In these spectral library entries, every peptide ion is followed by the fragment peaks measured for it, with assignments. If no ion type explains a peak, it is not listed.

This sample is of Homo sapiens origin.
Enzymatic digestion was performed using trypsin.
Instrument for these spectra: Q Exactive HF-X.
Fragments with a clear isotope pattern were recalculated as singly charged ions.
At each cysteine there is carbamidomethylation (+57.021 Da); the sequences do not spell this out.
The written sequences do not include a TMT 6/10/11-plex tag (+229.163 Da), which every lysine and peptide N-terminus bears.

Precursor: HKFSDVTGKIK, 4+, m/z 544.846
(110.072 30.2%) [Imm-H]
(120.081 10.4%) [Imm-F]
(230.171 100.0%) [intact tag]
(367.230 3.8%) [b1]
(376.277 33.1%) [y1]
(489.361 4.0%) [y2]
(724.489 2.2%) [b2]
(1073.617 9.0%) [b5]
Assignment confidence: almost certain, 99%